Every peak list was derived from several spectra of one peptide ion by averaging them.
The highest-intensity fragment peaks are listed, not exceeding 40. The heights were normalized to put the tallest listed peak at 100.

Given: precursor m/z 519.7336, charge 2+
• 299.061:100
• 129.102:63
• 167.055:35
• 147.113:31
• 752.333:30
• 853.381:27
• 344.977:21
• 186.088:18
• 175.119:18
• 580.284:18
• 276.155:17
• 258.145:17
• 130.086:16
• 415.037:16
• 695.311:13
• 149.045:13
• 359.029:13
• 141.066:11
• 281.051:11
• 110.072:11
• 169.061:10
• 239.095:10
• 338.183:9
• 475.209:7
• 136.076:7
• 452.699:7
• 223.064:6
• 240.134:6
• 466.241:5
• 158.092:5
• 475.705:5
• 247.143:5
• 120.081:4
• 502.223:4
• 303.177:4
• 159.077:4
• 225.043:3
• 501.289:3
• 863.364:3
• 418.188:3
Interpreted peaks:
* 136.076 = imm. Y
* 158.092 = a2
* 169.061 = b2-NH3
* 175.119 = y1
* 186.088 = b2
* 338.183 = y2
* 418.188 = y7-H2O^2
* 466.241 = y3
* 475.209 = y8-H2O^2
* 475.705 = y8-NH3^2
* 580.284 = y4
* 695.311 = y5
* 752.333 = y6
* 853.381 = y7
Top hit: ANTGDNQYR (prob. 0.99)
Modifications: none
Elemental formula: C41H63N15O17
Theoretical neutral mass: 1037.4526 Da
From protein: Alpha-2-macroglobulin (yfhM, P76578)
Protein's organism: Escherichia coli
Order taken from the database: A1-N2

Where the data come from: The sample analysed here came from Escherichia coli. Fragmentation mode: HCD.